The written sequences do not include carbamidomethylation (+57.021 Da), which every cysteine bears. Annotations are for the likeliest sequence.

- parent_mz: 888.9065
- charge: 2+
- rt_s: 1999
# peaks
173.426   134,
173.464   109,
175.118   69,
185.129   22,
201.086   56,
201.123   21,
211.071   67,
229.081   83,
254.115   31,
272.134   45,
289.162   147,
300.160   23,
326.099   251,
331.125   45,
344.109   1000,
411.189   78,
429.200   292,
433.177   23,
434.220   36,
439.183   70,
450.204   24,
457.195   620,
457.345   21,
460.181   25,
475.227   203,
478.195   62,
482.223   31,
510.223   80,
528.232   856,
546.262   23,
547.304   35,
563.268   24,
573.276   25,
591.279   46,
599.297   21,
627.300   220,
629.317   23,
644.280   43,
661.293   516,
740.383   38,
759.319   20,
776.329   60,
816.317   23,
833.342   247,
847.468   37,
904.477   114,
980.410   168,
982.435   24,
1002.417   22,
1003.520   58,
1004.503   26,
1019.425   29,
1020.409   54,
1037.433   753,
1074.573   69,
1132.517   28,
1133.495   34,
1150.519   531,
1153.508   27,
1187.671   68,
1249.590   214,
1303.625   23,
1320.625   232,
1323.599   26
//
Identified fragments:
ion	m/z
y1 +R	175.12
y2 +N	289.16
y4 +GE	475.23
y6 +GE	661.29
y8 +GD	833.34
y9 +F	980.41
y10 +G	1037.43
y11 +L	1150.52
y12 +V	1249.59
y13 +A	1320.63
b2 +[+26.0157]-DS	229.08
b3 +D	344.11
b4 +I	457.20
b5 +A	528.23
b6 +V	627.30
b7 +L	740.38
y2-17	272.13
y8-17	816.32
y10-18	1019.43
y10-17	1020.41
y11-18	1132.52
y11-17	1133.50
b2-18	211.07
b3-18	326.10
b4-18	439.18
b5-18	510.22
a2	201.09
a4	429.20
int. IA	185.13
Peptide call: [+26.0157]-DSDIAVLGFGDGEGENR (strong, 85%)
Modifications: an acetaldehyde adduct on the N-terminus; Theoretical neutral mass: 1775.7962 Da; Error: +1.3 ppm; Bonds covered: 12 of 16; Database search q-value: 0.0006; Species: Fusobacterium nucleatum

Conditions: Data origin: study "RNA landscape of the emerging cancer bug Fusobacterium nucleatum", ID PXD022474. Derived from Fusobacterium nucleatum subsp. nucleatum ATCC 23726. Recorded for this sample: strain: ATCC 23726. Digest: trypsin. Recorded with HCD fragmentation (instrument: Orbitrap Fusion).